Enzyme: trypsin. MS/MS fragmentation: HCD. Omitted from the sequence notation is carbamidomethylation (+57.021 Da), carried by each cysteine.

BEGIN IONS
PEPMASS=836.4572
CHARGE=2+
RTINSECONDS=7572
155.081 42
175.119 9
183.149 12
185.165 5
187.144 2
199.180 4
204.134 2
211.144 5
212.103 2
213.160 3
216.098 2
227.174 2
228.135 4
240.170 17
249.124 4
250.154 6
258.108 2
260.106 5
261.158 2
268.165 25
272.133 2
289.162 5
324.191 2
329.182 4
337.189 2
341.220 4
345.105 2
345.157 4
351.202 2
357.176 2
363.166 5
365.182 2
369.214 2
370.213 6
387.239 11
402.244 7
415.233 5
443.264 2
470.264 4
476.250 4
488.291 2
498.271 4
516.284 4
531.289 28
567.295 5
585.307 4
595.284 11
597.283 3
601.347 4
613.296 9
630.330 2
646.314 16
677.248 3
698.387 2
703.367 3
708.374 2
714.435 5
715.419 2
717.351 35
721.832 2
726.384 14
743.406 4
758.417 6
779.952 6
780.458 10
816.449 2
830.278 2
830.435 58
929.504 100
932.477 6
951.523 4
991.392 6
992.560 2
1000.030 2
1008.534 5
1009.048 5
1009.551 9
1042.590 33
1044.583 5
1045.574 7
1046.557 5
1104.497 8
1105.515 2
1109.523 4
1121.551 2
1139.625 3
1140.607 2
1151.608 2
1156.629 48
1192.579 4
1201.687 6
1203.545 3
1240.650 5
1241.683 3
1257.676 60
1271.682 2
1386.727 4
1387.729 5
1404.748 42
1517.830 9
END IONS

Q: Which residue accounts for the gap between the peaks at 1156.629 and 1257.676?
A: Observed 101.047, residue mass 101.048, matched to threonine (T).

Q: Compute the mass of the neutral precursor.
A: Multiplying (m/z − 1.00728) by 2 gives a neutral mass of 1670.900 Da.

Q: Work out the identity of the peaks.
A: 929.504: y8, 1257.676: y11, 830.435: y7, 1156.629: y10, 155.081: b2, 1404.748: y12, 717.351: y6, 1042.590: y9, 531.289: y4, 268.165: b3, 240.170: a3, 646.314: y5, 726.384: b7-NH3, 183.149: internal PI-CO, 387.239: a4, 1517.830: y13, 613.296: b6-NH3, 175.119: y1, 402.244: y3, 250.154: b3-H2O, 363.166: internal FTN, 415.233: b4, 1240.650: y11-NH3, 211.144: internal PI, 1387.729: y12-NH3, 289.162: y2, 185.165: internal IV-CO, 249.124: internal FT, 476.250: internal IFTN, 329.182: internal TNI, 345.157: internal FTN-H2O, 743.406: b7, 498.271: b5-H2O, 228.135: internal NI, 516.284: b5, 1386.727: y12-H2O, 213.160: internal IV, 216.098: internal TN, 272.133: y2-NH3, 261.158: internal IF, 630.330: b6, 357.176: internal EIN

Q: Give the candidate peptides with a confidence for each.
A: GPIFTNIVLADEINR (confidence 0.99)

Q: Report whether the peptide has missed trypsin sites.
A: Zero missed sites.

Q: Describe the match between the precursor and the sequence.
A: The calculated value is m/z 836.4569, and the resulting error is +0.4 ppm.

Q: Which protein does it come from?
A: ATPase (B9G79_05365, A0A1Z3ND71, Bdellovibrio bacteriovorus), residues 102 to 116; the same sequence is also encoded elsewhere (other genes: 3).